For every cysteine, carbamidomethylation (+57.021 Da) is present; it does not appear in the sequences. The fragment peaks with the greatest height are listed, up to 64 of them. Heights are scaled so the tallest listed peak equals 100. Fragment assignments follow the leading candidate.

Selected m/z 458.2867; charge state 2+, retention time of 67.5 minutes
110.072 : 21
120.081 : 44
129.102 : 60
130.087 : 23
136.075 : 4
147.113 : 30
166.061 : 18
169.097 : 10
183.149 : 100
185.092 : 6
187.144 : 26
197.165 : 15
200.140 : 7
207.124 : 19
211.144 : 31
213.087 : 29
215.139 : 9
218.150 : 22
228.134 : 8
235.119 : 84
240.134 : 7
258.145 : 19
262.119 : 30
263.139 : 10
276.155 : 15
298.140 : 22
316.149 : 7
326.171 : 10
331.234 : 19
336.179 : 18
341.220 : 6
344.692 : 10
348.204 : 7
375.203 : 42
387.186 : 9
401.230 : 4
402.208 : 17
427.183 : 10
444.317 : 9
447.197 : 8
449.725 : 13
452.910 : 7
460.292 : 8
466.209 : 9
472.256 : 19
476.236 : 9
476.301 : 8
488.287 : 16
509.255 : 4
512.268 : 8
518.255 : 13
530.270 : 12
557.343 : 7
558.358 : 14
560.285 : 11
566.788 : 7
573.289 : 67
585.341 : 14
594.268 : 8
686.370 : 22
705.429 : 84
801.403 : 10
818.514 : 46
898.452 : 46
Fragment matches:
* 147.113 = y1 +K
* 218.150 = y2 +A
* 331.234 = y3 +L
* 444.317 = y4 +I
* 558.358 = y5 +N
* 705.429 = y6 +F
* 818.514 = y7 +L
* 211.144 = b2 +PL
* 472.256 = b4 +FN
* 585.341 = b5 +I
* 129.102 = y1-H2O
* 130.087 = y1-NH3
* 200.140 = y2-H2O
* 183.149 = a2
* 557.343 = a5
* 341.220 = NIL internal
* 375.203 = LFN internal
* 488.287 = LFNI internal
* 120.081 = F immonium
Best candidate: PLFNILAK, 99%
PTMs: none | Precursor mass error: -0.1 ppm | Share of listed intensity explained: 45% | From protein: Ubiquitin carboxyl-terminal hydrolase 39 (USP39, Q53GS9) | Location: 414-421 | Neutral mass: 914.559 Da | Residues the ladder does not order: none
Looks chimeric with: KLPHPDLPAEEK (3+, m/z 458.59): y2 276.155, y4 476.236, b4 476.301, y5 573.289, y6 686.370, y7 801.403, y8 898.452

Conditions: The sample is from Homo sapiens. The experiment used HCD for fragmentation.